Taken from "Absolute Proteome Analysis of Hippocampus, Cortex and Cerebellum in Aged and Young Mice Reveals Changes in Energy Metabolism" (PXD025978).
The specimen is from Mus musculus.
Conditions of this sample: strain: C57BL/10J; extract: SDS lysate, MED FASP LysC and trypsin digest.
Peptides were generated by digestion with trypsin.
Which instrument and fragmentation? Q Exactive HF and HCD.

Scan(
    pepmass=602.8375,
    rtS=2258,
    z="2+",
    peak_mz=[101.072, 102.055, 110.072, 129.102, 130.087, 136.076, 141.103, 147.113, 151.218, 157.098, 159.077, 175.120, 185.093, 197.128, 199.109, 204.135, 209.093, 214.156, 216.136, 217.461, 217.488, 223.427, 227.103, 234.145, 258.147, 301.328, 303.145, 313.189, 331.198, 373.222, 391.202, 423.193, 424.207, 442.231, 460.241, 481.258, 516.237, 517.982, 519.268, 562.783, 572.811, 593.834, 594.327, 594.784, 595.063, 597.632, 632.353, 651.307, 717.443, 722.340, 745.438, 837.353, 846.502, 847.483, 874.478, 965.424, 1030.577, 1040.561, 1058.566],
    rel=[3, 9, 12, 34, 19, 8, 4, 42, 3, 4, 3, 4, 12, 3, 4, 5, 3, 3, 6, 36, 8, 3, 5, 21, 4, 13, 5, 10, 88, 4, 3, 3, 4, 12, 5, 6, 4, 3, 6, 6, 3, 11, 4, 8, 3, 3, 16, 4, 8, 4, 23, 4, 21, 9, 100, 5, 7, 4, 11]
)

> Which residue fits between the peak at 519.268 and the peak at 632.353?
The gap is 113.085, which matches leucine or isoleucine (L/I), residue mass 113.084.

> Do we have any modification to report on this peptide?
The answer is no.

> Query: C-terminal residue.
K, lysine.

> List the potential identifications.
YRAQLLEPSK (0.99)

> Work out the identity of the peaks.
874.48 b7
331.20 y3
147.11 y1
129.10 y1-H2O
745.44 b6
234.15 y2
130.09 y1-NH3
632.35 b5
185.09 internal PS
442.23 y4-H2O
593.83 parent-H2O²⁺
1058.57 b9
313.19 y3-H2O
102.06 E immonium
136.08 Y immonium
717.44 a6
519.27 b4
216.14 y2-H2O
460.24 y4
303.15 b2-NH3
227.10 internal EP
199.11 internal EP-CO
594.33 parent-NH3²⁺
373.22 b6²⁺
157.10 internal PS-CO
1040.56 b9-H2O
209.09 internal EP-H2O
101.07 Q immonium

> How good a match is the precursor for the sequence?
Referenced to the computed m/z of 602.8379, the error is -0.6 ppm.

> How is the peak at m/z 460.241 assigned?
Peak at m/z 460.241, assigned y4: the last 4 residues (EPSK), charge 1+.